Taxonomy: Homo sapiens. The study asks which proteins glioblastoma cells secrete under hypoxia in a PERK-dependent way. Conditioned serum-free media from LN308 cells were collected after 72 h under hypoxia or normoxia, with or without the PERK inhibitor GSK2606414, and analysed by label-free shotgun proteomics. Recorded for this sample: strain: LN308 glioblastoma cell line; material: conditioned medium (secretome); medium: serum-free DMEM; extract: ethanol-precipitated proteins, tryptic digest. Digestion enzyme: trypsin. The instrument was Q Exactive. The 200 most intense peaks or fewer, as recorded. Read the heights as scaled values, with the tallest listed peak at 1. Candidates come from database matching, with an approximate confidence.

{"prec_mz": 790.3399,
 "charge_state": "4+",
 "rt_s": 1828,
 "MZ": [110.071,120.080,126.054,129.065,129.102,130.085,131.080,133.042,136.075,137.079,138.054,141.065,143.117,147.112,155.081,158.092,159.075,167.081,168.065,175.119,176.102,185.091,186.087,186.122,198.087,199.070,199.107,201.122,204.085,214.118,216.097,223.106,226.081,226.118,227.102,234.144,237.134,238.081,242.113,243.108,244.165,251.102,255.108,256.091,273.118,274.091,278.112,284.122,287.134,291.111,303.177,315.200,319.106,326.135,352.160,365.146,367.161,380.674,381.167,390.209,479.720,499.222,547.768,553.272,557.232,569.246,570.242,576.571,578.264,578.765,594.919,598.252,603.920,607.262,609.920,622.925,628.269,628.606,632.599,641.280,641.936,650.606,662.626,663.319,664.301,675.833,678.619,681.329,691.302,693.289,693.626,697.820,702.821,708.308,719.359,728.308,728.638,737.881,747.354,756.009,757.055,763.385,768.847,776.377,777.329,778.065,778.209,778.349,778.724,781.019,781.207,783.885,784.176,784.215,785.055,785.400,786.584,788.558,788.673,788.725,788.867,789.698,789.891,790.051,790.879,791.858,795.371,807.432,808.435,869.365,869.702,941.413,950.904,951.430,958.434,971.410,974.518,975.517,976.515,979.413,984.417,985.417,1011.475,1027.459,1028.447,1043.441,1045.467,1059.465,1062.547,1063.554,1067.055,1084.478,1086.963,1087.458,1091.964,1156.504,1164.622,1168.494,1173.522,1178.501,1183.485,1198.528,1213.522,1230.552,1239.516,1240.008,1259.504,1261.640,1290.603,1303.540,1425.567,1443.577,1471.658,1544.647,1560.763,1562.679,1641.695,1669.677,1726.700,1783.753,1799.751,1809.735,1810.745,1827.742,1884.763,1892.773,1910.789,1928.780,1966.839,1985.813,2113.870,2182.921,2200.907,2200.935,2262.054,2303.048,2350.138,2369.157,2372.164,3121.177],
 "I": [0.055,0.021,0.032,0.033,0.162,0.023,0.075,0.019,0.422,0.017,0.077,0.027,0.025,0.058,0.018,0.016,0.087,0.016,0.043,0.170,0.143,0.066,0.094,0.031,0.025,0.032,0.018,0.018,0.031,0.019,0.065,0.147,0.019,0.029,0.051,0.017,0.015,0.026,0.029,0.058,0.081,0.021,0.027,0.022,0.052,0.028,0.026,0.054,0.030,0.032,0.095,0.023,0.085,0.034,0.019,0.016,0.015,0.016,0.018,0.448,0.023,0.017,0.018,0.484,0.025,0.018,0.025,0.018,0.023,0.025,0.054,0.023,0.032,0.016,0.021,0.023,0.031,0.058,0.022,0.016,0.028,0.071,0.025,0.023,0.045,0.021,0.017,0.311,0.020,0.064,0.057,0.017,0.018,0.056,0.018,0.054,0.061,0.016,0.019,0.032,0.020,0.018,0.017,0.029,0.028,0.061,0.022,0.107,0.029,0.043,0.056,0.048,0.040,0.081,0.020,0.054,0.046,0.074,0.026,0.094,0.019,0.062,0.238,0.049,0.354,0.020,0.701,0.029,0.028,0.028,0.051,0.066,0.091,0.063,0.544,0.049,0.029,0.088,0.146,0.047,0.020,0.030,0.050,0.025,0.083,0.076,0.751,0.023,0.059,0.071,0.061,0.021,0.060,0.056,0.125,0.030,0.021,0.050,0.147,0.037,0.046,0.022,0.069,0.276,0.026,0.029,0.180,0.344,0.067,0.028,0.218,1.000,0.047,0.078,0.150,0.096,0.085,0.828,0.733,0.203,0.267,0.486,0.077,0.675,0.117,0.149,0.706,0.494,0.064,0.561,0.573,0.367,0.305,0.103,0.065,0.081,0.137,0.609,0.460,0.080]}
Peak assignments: 175.119 is y1 +R, 303.177 is y2 +Q, 390.209 is y3 +S, 553.272 is y4 +Y, 681.329 is y5 +Q, 795.371 is y6 +N, 958.434 is y7 +Y, 479.720 is y7^2, 1045.467 is y8 +S, 1173.522 is y9 +Q, 1230.552 is y10 +G, 1259.504 is b10, 1443.577 is b12 +PS, 1669.677 is b14 +PE, 557.232 is b14^3, 1726.700 is b15 +G, 1827.742 is b16 +T, 609.920 is b16^3, 1928.780 is b17 +T, 1985.813 is b18 +G, 2113.870 is b19 +Q, 2200.907 is b20 +S, 1239.516 is b22^2 +YN, 1303.540 is b23^2 +Q, 869.365 is b23^3, 158.092 is y1-NH3, 663.319 is y5-H2O, 664.301 is y5-NH3, 778.349 is y6-NH3, 941.413 is y7-NH3, 1027.459 is y8-H2O, 1028.447 is y8-NH3, 1156.504 is y9-NH3, 578.264 is y9-H2O^2, 1213.522 is y10-NH3, 607.262 is y10-NH3^2, 708.308 is y12-NH3^2, 1471.658 is y13-H2O, 1425.567 is b12-H2O, 1809.735 is b16-H2O, 1910.789 is b17-H2O, 1799.751 is a16, 131.080 is internal-GT-CO, 141.065 is internal-GT-H2O, 155.081 is internal-PG, 159.075 is internal-GT, 167.081 is internal-PS-H2O, 185.091 is internal-PS, 186.087 is internal-GQ, 198.087 is internal-QS-H2O, 199.107 is internal-EP-CO, 216.097 is internal-QS, 223.106 is internal-SY-CO, 227.102 is internal-EP, 243.108 is internal-NQ, 251.102 is internal-SY, 255.108 is internal-GQS-H2O, 273.118 is internal-GQS, 278.112 is internal-YN, 284.122 is internal-GEP, 287.134 is internal-TGQ, 365.146 is internal-SYN, 133.042 is immonium C(cam), 136.075 is immonium Y, 137.079 is immonium Y iso1, 578.765 is y9-H2O^2 iso1, 869.702 is b23^3 iso1, 1240.008 is b22^2 iso1, 1810.745 is b16-H2O iso1
Candidate: (cam)-C(cam)DNC(cam)RRPGGEPSPEGTTGQSYNQYSQR
Reliability: 0.75
Lower-ranked matches: n/a
Observed mass: 3157.330 Da